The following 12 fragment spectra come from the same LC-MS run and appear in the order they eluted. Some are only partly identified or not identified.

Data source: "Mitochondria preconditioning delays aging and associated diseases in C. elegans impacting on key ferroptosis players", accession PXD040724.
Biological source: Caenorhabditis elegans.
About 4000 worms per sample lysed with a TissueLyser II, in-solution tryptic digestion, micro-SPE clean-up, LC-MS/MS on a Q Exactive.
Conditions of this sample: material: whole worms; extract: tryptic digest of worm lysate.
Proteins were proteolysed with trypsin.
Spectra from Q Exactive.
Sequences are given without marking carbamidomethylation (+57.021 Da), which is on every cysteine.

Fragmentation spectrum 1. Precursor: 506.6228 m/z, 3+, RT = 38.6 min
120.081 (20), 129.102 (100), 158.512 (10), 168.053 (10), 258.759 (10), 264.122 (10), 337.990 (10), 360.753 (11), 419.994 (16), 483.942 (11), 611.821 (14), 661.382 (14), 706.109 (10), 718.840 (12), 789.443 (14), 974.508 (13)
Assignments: y6 at 661.382, y8 at 789.443, y1-H2O at 129.102, y10-NH3 at 974.508
Best candidate: KVIADTTGAATTQLK (60%); something unlisted (40%)

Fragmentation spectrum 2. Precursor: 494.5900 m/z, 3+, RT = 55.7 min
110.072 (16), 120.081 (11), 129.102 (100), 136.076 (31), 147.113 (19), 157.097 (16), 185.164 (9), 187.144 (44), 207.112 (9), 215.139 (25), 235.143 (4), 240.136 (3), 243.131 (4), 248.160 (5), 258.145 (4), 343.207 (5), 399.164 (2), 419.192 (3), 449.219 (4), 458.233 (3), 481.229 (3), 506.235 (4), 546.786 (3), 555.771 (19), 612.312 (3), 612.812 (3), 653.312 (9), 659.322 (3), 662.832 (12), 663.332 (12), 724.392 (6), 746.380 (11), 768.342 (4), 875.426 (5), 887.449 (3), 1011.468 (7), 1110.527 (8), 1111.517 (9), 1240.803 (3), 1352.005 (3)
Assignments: no ion series assigned
Best candidate: unidentified

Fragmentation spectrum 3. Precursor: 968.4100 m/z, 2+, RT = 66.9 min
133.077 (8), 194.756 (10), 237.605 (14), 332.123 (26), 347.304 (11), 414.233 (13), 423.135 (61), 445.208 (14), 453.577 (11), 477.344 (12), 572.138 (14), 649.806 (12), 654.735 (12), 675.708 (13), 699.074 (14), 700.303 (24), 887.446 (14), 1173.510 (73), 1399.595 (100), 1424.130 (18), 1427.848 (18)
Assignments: no ion series assigned
Best candidate: no confident match

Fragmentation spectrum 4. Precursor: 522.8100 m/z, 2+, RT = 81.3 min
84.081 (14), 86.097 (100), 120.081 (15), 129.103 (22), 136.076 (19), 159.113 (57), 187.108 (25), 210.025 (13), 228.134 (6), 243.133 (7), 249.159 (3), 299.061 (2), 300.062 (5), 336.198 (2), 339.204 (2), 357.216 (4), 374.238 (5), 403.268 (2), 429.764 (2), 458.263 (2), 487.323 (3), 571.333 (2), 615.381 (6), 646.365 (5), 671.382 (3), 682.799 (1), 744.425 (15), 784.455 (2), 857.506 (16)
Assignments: y3 at 374.238, y4 at 487.323, y5 at 615.381, y6 at 744.425, y7 at 857.506, b2 at 187.108, y1-H2O at 129.103, y3-NH3 at 357.216, a2 at 159.113, int(LN) at 228.134, int(IE) at 243.133, immonium K-NH3 at 84.081, immonium L/I at 86.097
Best candidate: SVIEQLNLK at M+1 (90%)
Modifications: none
Bonds covered: 5 of 8

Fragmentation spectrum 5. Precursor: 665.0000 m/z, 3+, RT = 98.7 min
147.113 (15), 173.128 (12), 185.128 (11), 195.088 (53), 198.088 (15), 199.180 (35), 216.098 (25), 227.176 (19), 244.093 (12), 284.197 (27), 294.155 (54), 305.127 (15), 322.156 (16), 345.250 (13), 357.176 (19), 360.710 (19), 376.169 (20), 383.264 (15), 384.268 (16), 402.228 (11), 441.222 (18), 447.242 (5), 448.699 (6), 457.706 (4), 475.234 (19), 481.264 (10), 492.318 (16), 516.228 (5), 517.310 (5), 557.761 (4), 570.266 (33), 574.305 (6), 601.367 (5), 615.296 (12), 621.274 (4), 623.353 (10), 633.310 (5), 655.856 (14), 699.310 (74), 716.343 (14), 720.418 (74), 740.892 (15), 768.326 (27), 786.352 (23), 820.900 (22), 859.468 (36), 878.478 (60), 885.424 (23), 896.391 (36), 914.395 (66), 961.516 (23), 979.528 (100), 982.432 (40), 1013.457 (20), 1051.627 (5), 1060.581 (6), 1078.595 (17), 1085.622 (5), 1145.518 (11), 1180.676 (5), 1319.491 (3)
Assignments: no ion series assigned
Best candidate: no reliable match

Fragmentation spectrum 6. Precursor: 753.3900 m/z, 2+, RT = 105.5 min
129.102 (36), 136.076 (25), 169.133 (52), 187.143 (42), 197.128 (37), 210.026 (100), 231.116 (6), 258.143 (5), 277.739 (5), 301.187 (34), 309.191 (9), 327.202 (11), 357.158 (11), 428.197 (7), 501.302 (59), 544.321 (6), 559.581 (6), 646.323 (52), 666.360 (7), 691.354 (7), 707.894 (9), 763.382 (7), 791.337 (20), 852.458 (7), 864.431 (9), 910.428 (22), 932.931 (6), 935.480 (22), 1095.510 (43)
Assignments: y5 at 501.302, y9 at 935.480, y10 at 1095.510, y12++ at 646.323, y1-H2O at 129.102, b2-H2O at 197.128, a2 at 187.143, int(SGL) at 258.143, int(PVC) at 357.158, int(PVCA) at 428.197
Best candidate: TIPVCATFDPSGLK (90%)
Modifications: only the fixed ones
Bonds covered: 4 of 13

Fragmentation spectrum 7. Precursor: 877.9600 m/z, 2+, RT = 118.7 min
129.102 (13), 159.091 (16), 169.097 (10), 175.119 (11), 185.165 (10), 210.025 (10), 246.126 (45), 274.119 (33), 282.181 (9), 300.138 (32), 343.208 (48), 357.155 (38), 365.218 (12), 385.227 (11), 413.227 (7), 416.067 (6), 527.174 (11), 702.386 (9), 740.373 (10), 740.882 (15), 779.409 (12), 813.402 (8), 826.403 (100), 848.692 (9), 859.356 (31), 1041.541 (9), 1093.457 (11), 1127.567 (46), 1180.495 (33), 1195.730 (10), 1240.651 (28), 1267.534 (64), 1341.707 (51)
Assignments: no ion series assigned
Best candidate: no peptide assigned

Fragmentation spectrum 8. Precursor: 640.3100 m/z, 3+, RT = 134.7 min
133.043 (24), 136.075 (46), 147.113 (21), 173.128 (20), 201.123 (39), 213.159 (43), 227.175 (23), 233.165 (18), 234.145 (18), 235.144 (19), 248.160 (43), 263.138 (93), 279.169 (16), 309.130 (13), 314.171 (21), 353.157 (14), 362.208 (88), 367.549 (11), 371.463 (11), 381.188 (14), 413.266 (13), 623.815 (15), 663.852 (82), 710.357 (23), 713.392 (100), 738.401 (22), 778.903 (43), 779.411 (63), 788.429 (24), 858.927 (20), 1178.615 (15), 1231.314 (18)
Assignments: y1 at 147.113, y2 at 248.160, y11++ at 663.852, y12++ at 713.392, y13++ at 778.903, y14++ at 858.927, int(LFT) at 362.208, immonium C(cam) at 133.043, y13++ isotope at 779.411
Best candidate: SDCMVGDFTRLELFTK (90%)
Modifications: only the fixed ones
Bonds covered: 6 of 15

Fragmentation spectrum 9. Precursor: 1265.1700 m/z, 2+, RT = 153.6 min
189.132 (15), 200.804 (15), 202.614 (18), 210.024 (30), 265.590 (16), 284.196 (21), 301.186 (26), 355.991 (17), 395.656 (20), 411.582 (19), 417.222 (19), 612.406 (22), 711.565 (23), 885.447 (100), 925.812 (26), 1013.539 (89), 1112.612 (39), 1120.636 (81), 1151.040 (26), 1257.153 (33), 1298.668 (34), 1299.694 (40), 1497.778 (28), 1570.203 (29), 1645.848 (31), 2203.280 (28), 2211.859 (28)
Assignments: no ion series assigned
Best candidate: no peptide assigned
Seems to contain ions of: LGILTEEQFAQWVKPENMLGPK/2 at m/z 1264.67, with b3 at 284.196, y3 at 301.186, y8 at 885.447, y9 at 1013.539, y10 at 1112.612

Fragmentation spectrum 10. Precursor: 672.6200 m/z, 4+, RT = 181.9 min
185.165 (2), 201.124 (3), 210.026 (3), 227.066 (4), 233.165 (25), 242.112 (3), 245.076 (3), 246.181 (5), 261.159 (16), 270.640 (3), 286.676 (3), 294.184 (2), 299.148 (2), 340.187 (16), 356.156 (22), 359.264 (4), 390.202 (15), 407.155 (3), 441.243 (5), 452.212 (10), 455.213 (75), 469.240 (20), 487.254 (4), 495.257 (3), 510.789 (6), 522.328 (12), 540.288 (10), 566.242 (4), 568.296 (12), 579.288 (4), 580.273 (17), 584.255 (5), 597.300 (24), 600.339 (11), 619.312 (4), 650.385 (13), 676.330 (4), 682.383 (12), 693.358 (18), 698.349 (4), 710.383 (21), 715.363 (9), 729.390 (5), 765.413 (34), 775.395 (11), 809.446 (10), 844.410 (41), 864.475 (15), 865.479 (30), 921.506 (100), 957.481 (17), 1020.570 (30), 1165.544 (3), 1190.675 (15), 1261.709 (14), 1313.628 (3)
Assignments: no ion series assigned
Best candidate: no peptide assigned

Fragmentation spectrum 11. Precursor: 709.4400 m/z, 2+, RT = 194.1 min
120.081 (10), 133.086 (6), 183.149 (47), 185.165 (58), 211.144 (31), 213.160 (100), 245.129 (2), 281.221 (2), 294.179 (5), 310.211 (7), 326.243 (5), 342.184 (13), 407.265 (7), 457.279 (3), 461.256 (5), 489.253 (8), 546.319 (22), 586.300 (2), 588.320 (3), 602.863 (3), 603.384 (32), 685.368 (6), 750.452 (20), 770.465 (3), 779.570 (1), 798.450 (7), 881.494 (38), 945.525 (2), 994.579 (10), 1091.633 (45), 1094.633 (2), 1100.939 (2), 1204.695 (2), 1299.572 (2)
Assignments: y2 at 294.179, y3 at 407.265, y5 at 603.384, y6 at 750.452, y7 at 881.494, y8 at 994.579, y9 at 1091.633, y9++ at 546.319, y10++ at 602.863, b2 at 213.160, b3 at 326.243, a2 at 185.165, int(IP-CO) at 183.149, int(IP) at 211.144, int(FP) at 245.129, int(PVL) at 310.211, int(PIM) at 342.184, int(FPVL) at 457.279, int(PIMF) at 489.253, int(PIMFPV) at 685.368, immonium F at 120.081
Best candidate: VIIPIMFPVLFK at M+1 (90%)
Modifications: none
Bonds covered: 8 of 11

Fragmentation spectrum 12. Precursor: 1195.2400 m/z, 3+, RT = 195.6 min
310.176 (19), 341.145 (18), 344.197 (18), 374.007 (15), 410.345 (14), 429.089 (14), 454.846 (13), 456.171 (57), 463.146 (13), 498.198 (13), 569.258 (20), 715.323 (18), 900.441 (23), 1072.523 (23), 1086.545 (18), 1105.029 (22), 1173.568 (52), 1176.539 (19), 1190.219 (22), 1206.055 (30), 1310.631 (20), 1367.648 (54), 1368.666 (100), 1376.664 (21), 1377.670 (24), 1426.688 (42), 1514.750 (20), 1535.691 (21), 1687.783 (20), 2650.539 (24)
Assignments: no ion series assigned
Best candidate: unassigned